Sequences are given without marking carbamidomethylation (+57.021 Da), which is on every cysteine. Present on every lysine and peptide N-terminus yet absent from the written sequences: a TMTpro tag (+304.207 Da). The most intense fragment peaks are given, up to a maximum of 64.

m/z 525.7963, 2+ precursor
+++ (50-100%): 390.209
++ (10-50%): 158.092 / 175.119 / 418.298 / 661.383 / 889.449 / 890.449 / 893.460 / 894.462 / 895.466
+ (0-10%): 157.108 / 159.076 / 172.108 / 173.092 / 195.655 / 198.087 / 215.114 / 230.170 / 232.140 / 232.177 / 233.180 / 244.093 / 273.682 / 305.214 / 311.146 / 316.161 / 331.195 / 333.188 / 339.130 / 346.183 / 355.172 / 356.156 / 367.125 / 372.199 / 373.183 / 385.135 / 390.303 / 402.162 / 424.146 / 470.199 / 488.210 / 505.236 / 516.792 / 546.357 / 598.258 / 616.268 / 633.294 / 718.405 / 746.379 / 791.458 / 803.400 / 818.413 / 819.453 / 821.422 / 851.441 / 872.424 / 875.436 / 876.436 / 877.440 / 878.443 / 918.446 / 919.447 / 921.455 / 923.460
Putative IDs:
* IQDGTGR (prob. 0.99)
Mods: only the fixed ones | Elemental formula: C37[13C]7H76N12[15N]2O15 | Theoretical neutral mass: 1049.5790 Da | Matched intensity: 53% | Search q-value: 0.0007 | Protein match: Adaptin ear-binding coat-associated protein 1 (Necap1, P69682) | Taxon: Rattus norvegicus | Precursor neutral mass: 1049.578 Da
Peaks accounted for:
157.108 y1-H2O
158.092 y1-NH3
159.076 int GT
175.119 y1
215.114 y2-NH3
232.140 y2
244.093 int QD
305.214 tag ion
316.161 y3-NH3
333.188 y3
372.199 y4-H2O
373.183 y4-NH3
390.209 y4
390.303 a1
402.162 int QDGT
418.298 b1
488.210 y5-NH3
505.236 y5
516.792 p-H2O^2
546.357 b2
616.268 y6-NH3
633.294 y6
661.383 b3
718.405 b4
791.458 a5
819.453 b5

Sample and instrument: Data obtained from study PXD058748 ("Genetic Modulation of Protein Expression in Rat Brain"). The biological source of the sample is Rattus norvegicus. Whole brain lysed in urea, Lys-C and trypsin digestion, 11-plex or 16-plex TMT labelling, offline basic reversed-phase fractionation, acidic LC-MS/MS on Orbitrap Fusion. Recorded for this sample: material: whole brain. Enzyme used for proteolysis: trypsin. The spectra come from Orbitrap Fusion, and fragmentation was by HCD.